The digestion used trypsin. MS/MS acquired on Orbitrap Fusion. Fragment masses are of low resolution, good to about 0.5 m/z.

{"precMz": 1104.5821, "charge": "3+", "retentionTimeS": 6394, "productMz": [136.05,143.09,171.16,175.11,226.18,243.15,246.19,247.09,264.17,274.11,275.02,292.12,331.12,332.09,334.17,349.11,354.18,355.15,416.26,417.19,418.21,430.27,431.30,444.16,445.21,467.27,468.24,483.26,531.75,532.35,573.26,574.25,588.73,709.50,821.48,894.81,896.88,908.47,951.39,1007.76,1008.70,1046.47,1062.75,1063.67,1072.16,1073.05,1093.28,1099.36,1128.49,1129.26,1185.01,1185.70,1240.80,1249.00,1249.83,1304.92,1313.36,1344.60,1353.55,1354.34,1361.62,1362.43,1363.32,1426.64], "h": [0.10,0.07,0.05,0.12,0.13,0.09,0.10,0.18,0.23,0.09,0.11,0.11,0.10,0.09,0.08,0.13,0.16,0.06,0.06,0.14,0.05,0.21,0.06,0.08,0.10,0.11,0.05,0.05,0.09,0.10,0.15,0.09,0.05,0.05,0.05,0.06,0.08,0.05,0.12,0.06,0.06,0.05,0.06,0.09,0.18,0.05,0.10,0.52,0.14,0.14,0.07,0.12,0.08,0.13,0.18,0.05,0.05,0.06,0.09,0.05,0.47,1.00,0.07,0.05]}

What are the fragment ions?
mz,ion
175.11,y1
430.27,y3
483.26,y8++
531.75,y9++
709.50,y12++
1128.49,y19++
1249.00,y21++
1361.62,y23++
292.12,b2
349.11,b3
821.48,y14-H2O++
274.11,b2-H2O
275.02,b2-NH3
444.16,b4-H2O
445.21,b4-NH3
573.26,b5-H2O
331.12,y2 or b3-H2O
136.05,immonium Y
431.30,y3 iso1

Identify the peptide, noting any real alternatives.
QYGLEPQQLIQILQQNNQLPAMFADVRR
Confidence: 99%

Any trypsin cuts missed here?
The chain stayed uncut after R27, which makes 1.

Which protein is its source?
Trigger factor (tig, A0R199), residues 383 to 410.

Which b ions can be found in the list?
b2 and b3.

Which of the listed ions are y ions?
y1, y3, y8, y9, y12, y19, y21 and y23.